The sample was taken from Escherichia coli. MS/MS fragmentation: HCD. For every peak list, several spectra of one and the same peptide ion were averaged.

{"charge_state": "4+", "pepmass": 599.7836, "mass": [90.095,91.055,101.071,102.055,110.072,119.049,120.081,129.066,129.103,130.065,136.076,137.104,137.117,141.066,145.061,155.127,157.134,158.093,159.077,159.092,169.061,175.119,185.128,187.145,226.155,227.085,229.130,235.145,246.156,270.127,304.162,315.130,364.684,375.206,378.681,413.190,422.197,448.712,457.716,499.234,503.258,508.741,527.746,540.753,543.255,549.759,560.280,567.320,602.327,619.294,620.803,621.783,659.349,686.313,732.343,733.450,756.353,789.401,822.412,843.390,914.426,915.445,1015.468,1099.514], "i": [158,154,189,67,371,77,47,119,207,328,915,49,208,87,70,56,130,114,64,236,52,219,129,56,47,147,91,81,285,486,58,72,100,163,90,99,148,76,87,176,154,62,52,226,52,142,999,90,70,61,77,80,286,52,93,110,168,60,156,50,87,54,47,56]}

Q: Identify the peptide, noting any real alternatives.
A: NYRNAHSATTWSGQYVGGAEAR
Match confidence: 99%
Other candidates: none

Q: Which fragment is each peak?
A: 101.071 is imm Q, 102.055 is imm E, 110.072 is imm H, 129.066 is int(GA), 136.076 is imm Y, 141.066 is int(SA-H2O), 145.061 is int(SG), 158.093 is y1-NH3, 159.077 is int(SA), 159.092 is imm W, 175.119 is y1, 229.130 is y2-NH3, 246.156 is y2, 315.130 is int(GGAE), 378.681 is b6²⁺, 413.190 is b7-H2O²⁺, 422.197 is b7²⁺, 448.712 is b8-H2O²⁺, 457.716 is b8²⁺, 499.234 is b9-H2O²⁺, 503.258 is y5, 543.255 is y6-NH3, 549.759 is b10-H2O²⁺, 560.280 is y6, 619.294 is b5, 659.349 is y7, 686.313 is b12-H2O²⁺, 756.353 is b6, 822.412 is y8, 843.390 is b7, 914.426 is b8, 915.445 is b8 M+1, 1015.468 is b9

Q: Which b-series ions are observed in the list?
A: b5, b6, b7, b8 and b9.

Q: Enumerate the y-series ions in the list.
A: y1, y2, y5, y6, y7 and y8.